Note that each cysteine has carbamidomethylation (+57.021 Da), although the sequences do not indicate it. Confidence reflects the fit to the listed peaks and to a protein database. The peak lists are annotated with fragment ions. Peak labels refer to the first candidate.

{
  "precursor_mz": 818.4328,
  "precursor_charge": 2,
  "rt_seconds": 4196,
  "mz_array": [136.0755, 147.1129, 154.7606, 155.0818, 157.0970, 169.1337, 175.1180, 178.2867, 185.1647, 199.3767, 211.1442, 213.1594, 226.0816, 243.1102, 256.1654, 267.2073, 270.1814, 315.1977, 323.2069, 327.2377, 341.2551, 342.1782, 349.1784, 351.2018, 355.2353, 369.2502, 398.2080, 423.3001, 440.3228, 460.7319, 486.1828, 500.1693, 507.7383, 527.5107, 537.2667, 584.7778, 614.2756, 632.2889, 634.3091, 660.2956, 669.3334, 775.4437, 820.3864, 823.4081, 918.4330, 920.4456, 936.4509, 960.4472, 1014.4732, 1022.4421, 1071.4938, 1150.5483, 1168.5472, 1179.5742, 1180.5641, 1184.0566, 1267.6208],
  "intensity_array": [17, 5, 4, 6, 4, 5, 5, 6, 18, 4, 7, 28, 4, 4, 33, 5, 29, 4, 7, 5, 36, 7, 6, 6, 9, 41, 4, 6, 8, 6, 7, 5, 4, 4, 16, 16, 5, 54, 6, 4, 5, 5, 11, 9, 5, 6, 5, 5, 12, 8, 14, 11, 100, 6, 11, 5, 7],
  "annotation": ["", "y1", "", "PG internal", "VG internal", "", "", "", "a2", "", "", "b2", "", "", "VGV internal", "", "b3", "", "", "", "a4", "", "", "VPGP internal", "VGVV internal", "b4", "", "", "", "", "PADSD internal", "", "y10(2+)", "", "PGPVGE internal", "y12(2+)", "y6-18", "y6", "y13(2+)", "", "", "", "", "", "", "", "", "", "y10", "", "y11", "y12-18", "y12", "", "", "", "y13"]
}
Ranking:
#1 LVGVVPGPVGEPADSDK	confident
PTMs: none
Theoretical neutral mass: 1634.8516 Da
Error: -0.3 ppm
Share of listed intensity explained: 69%
Bond coverage: 8 of 16
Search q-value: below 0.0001
Source protein: Probable cysteine--tRNA ligase, mitochondrial (CARS2, Q9HA77)
Location: 207-223
Protein's organism: Homo sapiens
Residues whose order the peaks leave open: L1-V2, P8-E11, P12-D16

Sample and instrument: Organism: Homo sapiens. Sample conditions: strain: OSU-CLL; material: cells; treatment: alkyne-tagged analog 19; time: 2 h; extract: click-chemistry biotin azide streptavidin pull-down, tryptic digest. Protein digestion was performed with trypsin. Which instrument and fragmentation? Orbitrap Fusion Lumos and HCD.